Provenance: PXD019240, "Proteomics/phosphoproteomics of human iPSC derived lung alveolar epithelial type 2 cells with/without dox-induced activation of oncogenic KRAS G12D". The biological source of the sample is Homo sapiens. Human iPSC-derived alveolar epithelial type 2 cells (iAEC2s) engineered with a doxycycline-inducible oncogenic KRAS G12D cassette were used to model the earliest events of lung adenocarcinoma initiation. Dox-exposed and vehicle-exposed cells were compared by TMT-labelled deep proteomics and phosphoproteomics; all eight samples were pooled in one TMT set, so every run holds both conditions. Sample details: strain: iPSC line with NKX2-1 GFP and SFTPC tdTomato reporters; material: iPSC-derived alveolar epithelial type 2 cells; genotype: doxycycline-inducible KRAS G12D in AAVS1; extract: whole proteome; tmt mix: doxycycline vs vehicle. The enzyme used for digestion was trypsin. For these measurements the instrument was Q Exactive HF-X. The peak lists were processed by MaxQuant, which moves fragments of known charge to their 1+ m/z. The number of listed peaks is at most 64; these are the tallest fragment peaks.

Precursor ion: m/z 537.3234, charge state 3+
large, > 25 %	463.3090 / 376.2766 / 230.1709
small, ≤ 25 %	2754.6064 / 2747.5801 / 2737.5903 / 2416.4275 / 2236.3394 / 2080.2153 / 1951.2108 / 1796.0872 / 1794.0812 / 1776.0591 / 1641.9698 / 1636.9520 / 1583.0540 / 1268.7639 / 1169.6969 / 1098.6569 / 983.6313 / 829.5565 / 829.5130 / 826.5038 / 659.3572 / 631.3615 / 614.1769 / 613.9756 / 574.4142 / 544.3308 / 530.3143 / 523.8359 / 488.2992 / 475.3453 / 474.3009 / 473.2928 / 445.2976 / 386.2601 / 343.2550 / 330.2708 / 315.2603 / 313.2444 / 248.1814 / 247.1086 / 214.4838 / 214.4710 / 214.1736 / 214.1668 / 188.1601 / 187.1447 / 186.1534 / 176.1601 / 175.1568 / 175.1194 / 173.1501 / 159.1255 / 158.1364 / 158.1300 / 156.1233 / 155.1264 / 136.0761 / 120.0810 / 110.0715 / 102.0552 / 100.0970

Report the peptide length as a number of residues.
Residue count: 10.

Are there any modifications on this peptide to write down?
Yes. To report: a TMT 6/10/11-plex tag on K2 and a TMT 6/10/11-plex tag on K10.

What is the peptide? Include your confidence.
DK[+229.1629]GEYTLVVK[+229.1629] (0.99)

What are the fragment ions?
376.2766 y1
475.3453 y2
574.4142 y3
473.2928 b2
530.3143 b3
659.3572 b4
386.2601 y5-NH3 2+
445.2976 a2
631.3615 a4
544.3308 internal K[+229.1629]GE
102.0552 E immonium
136.0761 Y immonium
230.1709 cleaved tag